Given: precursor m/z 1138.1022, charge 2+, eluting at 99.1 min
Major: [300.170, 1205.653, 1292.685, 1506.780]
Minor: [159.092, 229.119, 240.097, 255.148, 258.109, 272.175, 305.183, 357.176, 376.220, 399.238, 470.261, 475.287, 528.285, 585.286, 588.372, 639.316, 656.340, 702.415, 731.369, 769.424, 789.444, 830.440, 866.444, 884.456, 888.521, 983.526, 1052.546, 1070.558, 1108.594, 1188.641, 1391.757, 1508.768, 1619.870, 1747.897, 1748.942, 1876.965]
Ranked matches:
* WLVEQLDVSPGYVSNLVAGTK (0.99)
Precursor error: +0.1 ppm
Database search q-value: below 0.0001
Source protein: Putative phage repressor (Pden_0975, A1B0P2)
Species: Paracoccus denitrificans
Identified fragments:
305.183 y3
376.220 y4
475.287 y5
588.372 y6
702.415 y7
789.444 y8
888.521 y9
1108.594 y11
1205.653 y12
1292.685 y13
1391.757 y14
1506.780 y15
1619.870 y16
1747.897 y17
1876.965 y18
300.170 b2
399.238 b3
528.285 b4
656.340 b5
769.424 b6
884.456 b7
983.526 b8
1070.558 b9
1188.641 y12-NH3
639.316 b5-NH3
866.444 b7-H2O
1052.546 b9-H2O
272.175 a2
229.119 int(VE)
240.097 int(EQ-H2O)
258.109 int(EQ)
357.176 int(VEQ)
470.261 int(LVEQ)
159.092 immonium W

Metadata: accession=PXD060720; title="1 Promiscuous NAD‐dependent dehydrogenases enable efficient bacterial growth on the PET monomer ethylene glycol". The sample derives from Paracoccus denitrificans SD1. Sample conditions: material: cells. Proteins were proteolysed with trypsin. The instrument in this experiment was Orbitrap Exploris 480; ions were fragmented by HCD.